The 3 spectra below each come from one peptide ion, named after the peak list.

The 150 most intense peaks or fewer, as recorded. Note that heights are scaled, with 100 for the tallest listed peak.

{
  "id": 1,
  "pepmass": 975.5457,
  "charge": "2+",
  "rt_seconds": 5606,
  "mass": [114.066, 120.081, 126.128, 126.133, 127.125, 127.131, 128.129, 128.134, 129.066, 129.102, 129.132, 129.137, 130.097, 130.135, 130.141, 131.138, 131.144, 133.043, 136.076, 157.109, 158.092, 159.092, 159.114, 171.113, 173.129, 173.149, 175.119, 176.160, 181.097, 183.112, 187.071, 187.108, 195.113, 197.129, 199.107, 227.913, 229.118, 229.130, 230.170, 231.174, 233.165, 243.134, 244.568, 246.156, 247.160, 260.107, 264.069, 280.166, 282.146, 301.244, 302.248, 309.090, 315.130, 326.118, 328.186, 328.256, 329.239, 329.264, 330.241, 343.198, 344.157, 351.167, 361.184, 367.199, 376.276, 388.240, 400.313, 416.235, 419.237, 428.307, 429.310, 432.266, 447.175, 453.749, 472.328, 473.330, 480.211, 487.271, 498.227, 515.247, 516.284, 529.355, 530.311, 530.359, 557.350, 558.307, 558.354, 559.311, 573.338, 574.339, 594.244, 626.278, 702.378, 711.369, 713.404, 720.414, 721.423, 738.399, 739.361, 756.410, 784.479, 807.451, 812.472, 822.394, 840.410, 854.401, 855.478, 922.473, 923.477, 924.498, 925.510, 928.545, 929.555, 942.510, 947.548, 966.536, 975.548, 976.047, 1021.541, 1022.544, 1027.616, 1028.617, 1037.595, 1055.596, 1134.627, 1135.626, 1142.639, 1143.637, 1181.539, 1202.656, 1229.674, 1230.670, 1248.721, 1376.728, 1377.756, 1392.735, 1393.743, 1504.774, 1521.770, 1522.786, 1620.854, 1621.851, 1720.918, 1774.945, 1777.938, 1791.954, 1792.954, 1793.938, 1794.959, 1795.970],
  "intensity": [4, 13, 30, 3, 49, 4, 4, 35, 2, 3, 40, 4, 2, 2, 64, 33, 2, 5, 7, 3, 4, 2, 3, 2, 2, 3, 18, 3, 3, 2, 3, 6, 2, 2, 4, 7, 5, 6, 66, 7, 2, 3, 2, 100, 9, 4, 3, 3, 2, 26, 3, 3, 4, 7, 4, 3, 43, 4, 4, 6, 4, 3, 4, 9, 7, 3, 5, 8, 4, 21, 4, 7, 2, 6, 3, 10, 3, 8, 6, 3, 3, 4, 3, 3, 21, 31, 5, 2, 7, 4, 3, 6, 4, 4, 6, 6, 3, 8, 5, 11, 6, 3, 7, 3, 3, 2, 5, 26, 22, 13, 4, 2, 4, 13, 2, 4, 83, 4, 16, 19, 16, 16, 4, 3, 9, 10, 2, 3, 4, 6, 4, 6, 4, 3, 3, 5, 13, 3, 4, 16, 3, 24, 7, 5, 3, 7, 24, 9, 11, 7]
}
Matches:
1. (+229.16)-VVEYSDVILEVLDAR with an M+1 precursor: 99%
Elemental formula: C85[13C]4H146N19[15N]O28; Explained intensity: 63%
Explained peaks: 175.119 y1, 246.156 y2, 361.184 y3, 573.338 y5, 702.378 y6, 928.545 y8, 1027.616 y9, 1142.639 y10, 1229.674 y11, 1392.735 y12, 1521.770 y13, 1620.854 y14, 329.239 b1, 428.307 b2, 557.350 b3, 720.414 b4, 807.451 b5, 922.473 b6, 1021.541 b7, 1134.627 b8, 157.109 y1-H2O, 158.092 y1-NH3, 229.130 y2-NH3, 344.157 y3-NH3, 301.244 a1, 400.313 a2, 529.355 a3, 966.536 precursor-NH3++, 187.071 internal-DA, 229.118 internal-VE, 243.134 internal-LE, 328.186 internal-DVI, 136.076 imm. Y, 230.170 tag ion, 126.128 tag reporter, 126.133 tag reporter, 127.125 tag reporter, 127.131 tag reporter, 128.129 tag reporter, 128.134 tag reporter, 129.132 tag reporter, 129.137 tag reporter, 130.135 tag reporter, 130.141 tag reporter, 131.138 tag reporter, 131.144 tag reporter, 231.174 tag ion M+1, 247.160 y2 M+1, 302.248 a1 M+1, 330.241 b1 M+1, 429.310 b2 M+1, 530.359 a3 M+1, 558.354 b3 M+1, 574.339 y5 M+1, 721.423 b4 M+1, 923.477 b6 M+1, 929.555 y8 M+1, 1022.544 b7 M+1, 1028.617 y9 M+1, 1135.626 b8 M+1, 1143.637 y10 M+1, 1230.670 y11 M+1, 1393.743 y12 M+1, 1522.786 y13 M+1, 1621.851 y14 M+1

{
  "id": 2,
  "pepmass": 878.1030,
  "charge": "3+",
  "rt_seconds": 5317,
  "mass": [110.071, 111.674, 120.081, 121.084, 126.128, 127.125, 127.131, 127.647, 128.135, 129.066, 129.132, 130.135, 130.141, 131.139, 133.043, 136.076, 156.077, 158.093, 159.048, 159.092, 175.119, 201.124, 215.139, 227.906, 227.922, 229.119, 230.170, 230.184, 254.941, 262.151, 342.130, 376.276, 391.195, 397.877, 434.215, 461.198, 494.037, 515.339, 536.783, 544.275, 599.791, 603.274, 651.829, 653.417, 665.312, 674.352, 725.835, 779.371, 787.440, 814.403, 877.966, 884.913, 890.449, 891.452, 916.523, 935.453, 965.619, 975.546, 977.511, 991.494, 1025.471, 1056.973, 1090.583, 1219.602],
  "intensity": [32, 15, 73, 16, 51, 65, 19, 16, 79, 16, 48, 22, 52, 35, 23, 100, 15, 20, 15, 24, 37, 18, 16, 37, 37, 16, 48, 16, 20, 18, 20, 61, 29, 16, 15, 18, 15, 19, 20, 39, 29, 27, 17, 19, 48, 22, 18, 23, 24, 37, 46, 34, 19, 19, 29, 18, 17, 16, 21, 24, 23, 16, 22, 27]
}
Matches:
1. (+229.16)-LATMEDTVEYC(+57.02)LFLIPDESR with an M+1 precursor: 90%
Elemental formula: C113[13C]4H184N25[15N]O38S2; Explained intensity: 49%
Explained peaks: 175.119 y1, 262.151 y2, 391.195 y3, 603.274 y5, 515.339 b3, 890.449 b6, 991.494 b7, 1219.602 b9, 158.093 y1-NH3, 536.783 y9-NH3++, 342.130 internal-PDE, 120.081 imm. F, 133.043 imm. C(cam), 136.076 imm. Y, 230.170 tag ion, 126.128 tag reporter, 127.125 tag reporter, 127.131 tag reporter, 128.135 tag reporter, 129.132 tag reporter, 130.135 tag reporter, 130.141 tag reporter, 131.139 tag reporter, 121.084 imm. F M+1, 891.452 b6 M+1

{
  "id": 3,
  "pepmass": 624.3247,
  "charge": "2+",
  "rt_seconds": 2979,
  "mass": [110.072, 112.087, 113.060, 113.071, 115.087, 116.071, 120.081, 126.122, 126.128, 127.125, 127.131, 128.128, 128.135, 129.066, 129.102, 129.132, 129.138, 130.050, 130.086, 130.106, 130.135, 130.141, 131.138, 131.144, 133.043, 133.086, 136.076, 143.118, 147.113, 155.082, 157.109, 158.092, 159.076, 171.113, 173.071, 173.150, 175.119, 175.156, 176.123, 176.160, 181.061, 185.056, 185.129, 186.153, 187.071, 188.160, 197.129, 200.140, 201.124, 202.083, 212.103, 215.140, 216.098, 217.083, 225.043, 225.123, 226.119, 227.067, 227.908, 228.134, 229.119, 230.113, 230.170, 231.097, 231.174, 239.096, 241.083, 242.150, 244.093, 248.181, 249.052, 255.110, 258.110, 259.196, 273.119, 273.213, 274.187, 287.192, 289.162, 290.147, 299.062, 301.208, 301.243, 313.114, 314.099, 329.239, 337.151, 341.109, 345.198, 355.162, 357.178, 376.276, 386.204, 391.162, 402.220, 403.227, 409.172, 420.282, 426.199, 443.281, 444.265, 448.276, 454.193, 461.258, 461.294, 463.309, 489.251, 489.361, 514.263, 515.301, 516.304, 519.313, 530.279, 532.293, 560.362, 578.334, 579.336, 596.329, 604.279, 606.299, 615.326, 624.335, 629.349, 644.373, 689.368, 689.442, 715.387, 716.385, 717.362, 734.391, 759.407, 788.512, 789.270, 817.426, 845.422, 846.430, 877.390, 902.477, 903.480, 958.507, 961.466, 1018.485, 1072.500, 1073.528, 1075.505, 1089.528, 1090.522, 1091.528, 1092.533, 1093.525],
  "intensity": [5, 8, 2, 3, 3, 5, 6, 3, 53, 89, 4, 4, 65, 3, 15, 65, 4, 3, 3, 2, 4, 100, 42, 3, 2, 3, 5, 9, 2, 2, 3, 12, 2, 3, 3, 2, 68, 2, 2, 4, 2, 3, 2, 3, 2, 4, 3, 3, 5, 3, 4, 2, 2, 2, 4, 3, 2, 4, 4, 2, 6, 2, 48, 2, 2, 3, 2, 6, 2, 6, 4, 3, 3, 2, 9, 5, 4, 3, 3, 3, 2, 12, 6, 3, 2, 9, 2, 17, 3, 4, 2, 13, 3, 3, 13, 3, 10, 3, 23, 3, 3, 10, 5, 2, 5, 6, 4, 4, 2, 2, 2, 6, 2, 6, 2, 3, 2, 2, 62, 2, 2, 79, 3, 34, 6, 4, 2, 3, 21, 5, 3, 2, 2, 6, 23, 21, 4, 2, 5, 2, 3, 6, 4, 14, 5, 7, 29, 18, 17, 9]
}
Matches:
1. (+229.16)-GDSDLQLDR: 99%
Elemental formula: C48[13C]4H87N14[15N]O20; Explained intensity: 58%; Cleavage: one end was not made by the enzyme
Explained peaks: 175.119 y1, 290.147 y2, 644.373 y5, 759.407 y6, 961.466 y8, 287.192 b1, 402.220 b2, 489.251 b3, 604.279 b4, 717.362 b5, 845.422 b6, 958.507 b7, 1073.528 b8, 157.109 y1-H2O, 158.092 y1-NH3, 273.119 y2-NH3, 386.204 y3-NH3, 514.263 y4-NH3, 259.196 a1, 461.258 a3, 689.368 a5, 817.426 a6, 615.326 precursor-H2O++, 357.178 internal-DLQ, 112.087 imm. R-NH3, 230.170 tag ion, 126.122 tag reporter, 126.128 tag reporter, 127.125 tag reporter, 127.131 tag reporter, 128.128 tag reporter, 128.135 tag reporter, 129.132 tag reporter, 129.138 tag reporter, 130.135 tag reporter, 130.141 tag reporter, 131.138 tag reporter, 131.144 tag reporter, 176.123 y1 M+1, 231.174 tag ion M+1, 846.430 b6 M+1

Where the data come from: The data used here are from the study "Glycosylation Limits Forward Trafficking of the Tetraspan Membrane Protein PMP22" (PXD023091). Sample organism: Homo sapiens. Experimental condition: strain: HEK293; material: cell lysate; treatment: anti-myc co-immunoprecipitation (PMP22 bait); extract: anti-myc immunoprecipitate; method: TMT 6-plex, MudPIT LC-MS/MS. Digest: trypsin. Fragmentation mode: HCD.